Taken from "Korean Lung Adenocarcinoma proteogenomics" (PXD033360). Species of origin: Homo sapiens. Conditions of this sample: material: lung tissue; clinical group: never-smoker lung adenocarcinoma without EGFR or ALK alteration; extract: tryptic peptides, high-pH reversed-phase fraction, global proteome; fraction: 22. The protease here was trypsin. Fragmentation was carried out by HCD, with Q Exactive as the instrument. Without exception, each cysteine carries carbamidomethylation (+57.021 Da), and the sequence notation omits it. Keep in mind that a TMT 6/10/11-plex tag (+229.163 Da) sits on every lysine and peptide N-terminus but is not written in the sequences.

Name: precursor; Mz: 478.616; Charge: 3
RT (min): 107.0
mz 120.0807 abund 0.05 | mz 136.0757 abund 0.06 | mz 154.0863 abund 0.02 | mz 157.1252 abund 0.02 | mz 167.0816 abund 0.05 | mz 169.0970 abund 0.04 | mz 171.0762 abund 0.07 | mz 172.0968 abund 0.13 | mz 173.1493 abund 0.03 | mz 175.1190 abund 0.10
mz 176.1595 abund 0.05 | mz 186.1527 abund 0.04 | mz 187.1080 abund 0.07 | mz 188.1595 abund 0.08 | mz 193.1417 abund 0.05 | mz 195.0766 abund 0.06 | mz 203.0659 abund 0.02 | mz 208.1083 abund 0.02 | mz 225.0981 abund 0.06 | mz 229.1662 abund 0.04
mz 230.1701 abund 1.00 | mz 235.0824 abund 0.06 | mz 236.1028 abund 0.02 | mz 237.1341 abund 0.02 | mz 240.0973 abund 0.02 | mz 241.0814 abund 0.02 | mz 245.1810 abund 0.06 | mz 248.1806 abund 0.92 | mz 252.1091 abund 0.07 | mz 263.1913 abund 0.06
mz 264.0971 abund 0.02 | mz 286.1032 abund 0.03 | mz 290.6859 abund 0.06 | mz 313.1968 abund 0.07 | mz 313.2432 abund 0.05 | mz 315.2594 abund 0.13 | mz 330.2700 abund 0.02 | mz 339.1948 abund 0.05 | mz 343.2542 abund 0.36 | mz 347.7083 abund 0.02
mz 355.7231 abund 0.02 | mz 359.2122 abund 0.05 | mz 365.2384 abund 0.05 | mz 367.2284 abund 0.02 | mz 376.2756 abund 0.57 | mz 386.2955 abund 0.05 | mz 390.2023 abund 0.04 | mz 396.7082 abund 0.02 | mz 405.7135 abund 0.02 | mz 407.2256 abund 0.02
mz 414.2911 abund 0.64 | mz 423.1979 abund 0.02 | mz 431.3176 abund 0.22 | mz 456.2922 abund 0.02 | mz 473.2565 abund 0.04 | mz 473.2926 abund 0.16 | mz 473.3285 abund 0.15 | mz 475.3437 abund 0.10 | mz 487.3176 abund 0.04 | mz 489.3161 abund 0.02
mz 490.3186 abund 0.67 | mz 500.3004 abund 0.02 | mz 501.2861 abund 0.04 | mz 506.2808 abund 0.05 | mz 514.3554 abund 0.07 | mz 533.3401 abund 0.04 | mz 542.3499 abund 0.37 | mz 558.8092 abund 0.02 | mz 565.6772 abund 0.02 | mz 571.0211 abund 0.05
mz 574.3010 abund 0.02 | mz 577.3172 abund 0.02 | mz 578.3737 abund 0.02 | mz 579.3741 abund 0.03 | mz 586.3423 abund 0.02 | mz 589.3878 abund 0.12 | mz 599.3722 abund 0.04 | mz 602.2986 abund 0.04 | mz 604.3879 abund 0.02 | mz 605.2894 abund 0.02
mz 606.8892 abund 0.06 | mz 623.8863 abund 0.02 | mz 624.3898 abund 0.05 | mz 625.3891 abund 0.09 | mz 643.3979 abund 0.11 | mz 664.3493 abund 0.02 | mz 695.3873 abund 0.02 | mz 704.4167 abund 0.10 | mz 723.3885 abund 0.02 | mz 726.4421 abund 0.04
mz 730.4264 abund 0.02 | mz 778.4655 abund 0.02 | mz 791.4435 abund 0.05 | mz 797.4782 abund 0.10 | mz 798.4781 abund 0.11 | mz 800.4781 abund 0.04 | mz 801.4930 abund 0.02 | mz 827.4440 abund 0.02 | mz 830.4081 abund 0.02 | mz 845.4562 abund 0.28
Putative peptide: LAQTSDVNK - very strong, 99%
Cleavages seen: 8 of 8
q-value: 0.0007
Protein match: Rho GTPase-activating protein 17 (ARHGAP17, Q68EM7)
Position in protein: 385-393
Species: Homo sapiens
Measured neutral mass: 1432.826 Da
Peak identities: 203.07 (SD internal); 230.17 (intact tag); 315.26 (a1); 343.25 (b1); 376.28 (y1); 386.30 (a2); 414.29 (b2); 473.29 (y2-NH3); 490.32 (y2); 514.36 (a3); 542.35 (b3); 589.39 (y3); 625.39 (b4-H2O); 643.40 (b4); 704.42 (y4); 730.43 (b5); 791.44 (y5); 827.44 (b6-H2O); 845.46 (b6)